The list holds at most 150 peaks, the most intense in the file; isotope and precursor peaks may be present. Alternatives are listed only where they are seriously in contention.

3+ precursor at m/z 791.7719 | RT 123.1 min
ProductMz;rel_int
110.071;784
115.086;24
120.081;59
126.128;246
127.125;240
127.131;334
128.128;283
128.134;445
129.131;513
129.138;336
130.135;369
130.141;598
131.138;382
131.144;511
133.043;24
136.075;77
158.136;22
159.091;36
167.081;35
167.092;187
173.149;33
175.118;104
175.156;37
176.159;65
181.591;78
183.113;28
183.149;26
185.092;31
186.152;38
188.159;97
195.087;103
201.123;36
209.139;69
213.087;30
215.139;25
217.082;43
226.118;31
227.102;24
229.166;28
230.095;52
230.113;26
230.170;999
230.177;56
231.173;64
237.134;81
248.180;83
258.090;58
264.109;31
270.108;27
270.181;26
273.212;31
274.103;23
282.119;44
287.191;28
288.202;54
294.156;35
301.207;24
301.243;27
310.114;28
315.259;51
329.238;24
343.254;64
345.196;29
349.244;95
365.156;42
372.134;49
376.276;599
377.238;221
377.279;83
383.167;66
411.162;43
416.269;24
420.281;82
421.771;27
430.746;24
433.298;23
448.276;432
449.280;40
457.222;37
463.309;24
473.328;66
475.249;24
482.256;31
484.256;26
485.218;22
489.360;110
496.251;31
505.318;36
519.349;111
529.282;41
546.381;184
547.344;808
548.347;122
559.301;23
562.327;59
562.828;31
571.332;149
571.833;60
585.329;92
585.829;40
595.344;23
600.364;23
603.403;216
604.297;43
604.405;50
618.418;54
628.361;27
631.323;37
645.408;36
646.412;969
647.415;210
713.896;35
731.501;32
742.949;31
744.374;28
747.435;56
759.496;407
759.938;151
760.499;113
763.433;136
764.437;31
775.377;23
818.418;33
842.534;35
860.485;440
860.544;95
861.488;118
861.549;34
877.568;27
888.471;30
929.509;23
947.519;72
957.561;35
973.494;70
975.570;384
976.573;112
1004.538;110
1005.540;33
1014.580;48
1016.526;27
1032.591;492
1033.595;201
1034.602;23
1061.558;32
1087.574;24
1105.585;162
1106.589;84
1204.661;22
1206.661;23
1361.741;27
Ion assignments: y1 at 376.276 | y2 at 489.360 | y3 at 546.381 | y4 at 603.403 | y5 at 763.433 | y6 at 860.485 | y6++ at 430.746 | y7 at 947.519 | y8 at 1004.538 | y9 at 1105.585 | y10 at 1204.661 | b1 at 377.238 | b2 at 448.276 | b3 at 547.344 | b4 at 646.412 | b5 at 759.496 | b6 at 860.544 | b7 at 975.570 | b8 at 1032.591 | b9++ at 585.329 | b12++ at 713.896 | y7-H2O at 929.509 | y9-H2O at 1087.574 | b6-H2O at 842.534 | b7-H2O at 957.561 | b8-H2O at 1014.580 | a1 at 349.244 | a2 at 420.281 | a3 at 519.349 | a4 at 618.418 | a5 at 731.501 | internal SP-H2O at 167.081 | internal GH-CO at 167.092 | internal VT-H2O at 183.113 | internal SP at 185.092 | internal GH at 195.087 | internal VT at 201.123 | internal HV-CO at 209.139 | internal IT at 215.139 | internal TD at 217.082 | internal PC[Carbamidomethyl]-CO at 230.095 | internal HV at 237.134 | internal PC[Carbamidomethyl] at 258.090 | internal AVV at 270.181 | internal TDG at 274.103 | internal GHV at 294.156 | internal DGH at 310.114 | internal PC[Carbamidomethyl]GG at 372.134 | internal TDGH at 411.162 | internal PC[Carbamidomethyl]GGI at 485.218 | immonium H at 110.071 | immonium F at 120.081 | immonium C(cam) at 133.043 | tag ion at 230.170 | tag reporter at 126.128 | tag reporter at 127.125 | tag reporter at 127.131 | tag reporter at 128.128 | tag reporter at 128.134 | tag reporter at 129.131 | tag reporter at 129.138 | tag reporter at 130.135 | tag reporter at 130.141 | tag reporter at 131.138 | tag reporter at 131.144 | tag ion isotope at 231.173 | y1 isotope at 377.279 | b2 isotope at 449.280 | b3 isotope at 548.347 | b9++ isotope at 585.829 | y4 isotope at 604.405 | b4 isotope at 647.415 | b5 isotope at 760.499 | y5 isotope at 764.437 | y6 isotope at 861.488 | b6 isotope at 861.549 | b7 isotope at 976.573 | y8 isotope at 1005.540 | b8 isotope at 1033.595 | b8 2nd isotope at 1034.602 | y9 isotope at 1106.589
Best hit: [TMT6plex]-FAVVITDGHVTGSPC[Carbamidomethyl]GGIK[TMT6plex] (secure)
Modifications: a TMT 6/10/11-plex tag on the N-terminus, carbamidomethylation on C15 and a TMT 6/10/11-plex tag on K19; Mass error: +0.5 ppm; Matched intensity: 84%; Cleavages seen: 18 of 18; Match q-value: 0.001

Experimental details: organism=Sus scrofa domesticus. Lung proteins extracted by boiling in SDS/NP-40 lysis buffer, BCA and in-gel quantitation, TMT 11-plex labelling, peptide fractionation, Orbitrap LC-MS with MS2, SPS-MS3 or RTS-MS3 acquisition. Experimental condition: material: lung tissue; tmt mix: control and hydrogen sulfide inhalation lung samples; fraction: fraction 4. Proteins were digested with trypsin. Data were collected with HCD fragmentation on Orbitrap Fusion Lumos.